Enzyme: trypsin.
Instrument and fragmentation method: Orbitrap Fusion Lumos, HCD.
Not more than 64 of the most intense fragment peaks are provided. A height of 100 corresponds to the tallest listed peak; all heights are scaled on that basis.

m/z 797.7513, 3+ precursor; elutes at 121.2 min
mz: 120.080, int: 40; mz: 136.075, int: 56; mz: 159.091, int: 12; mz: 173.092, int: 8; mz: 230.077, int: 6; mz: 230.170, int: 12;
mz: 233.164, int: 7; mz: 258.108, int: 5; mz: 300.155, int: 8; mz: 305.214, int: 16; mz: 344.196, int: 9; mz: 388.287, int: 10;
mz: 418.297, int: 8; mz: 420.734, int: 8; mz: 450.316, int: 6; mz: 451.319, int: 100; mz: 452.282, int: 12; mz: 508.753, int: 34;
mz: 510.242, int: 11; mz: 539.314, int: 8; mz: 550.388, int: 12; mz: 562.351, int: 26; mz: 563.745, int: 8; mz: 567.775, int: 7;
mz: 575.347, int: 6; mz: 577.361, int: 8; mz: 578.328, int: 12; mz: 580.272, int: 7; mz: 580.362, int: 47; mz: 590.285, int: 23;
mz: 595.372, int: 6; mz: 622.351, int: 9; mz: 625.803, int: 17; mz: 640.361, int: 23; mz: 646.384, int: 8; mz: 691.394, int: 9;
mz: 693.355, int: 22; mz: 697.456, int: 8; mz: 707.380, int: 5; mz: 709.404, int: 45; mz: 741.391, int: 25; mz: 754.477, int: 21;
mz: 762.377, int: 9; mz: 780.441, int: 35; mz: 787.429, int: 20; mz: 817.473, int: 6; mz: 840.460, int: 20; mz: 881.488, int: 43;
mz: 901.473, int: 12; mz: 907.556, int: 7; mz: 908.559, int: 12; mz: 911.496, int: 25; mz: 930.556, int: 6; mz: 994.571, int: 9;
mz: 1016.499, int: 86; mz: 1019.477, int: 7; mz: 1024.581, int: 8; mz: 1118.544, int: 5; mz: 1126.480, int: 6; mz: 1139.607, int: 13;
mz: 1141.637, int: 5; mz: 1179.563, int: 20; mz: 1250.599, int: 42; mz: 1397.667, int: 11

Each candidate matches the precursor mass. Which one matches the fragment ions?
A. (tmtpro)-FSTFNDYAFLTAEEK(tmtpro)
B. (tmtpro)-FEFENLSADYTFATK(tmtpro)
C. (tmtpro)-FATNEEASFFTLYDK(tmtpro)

Select A ((tmtpro)-FSTFNDYAFLTAEEK(tmtpro)). A count of matched b and y ions gives 16 for A, 2 for B and 2 for C.

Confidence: 99%
Peaks accounted for:
120.08  F immonium
136.08  Y immonium
173.09  TA internal
230.08  ND internal
305.21  whole tag
451.32  y1
452.28  b1
539.31  b2
562.35  y2-H2O
580.36  y2
622.35  b3-H2O
640.36  b3
691.39  y3-H2O
709.40  y3
780.44  y4
787.43  b4
881.49  y5
901.47  b5
994.57  y6
1016.50  b6
1141.64  y7
1179.56  b7
1250.60  b8
1397.67  b9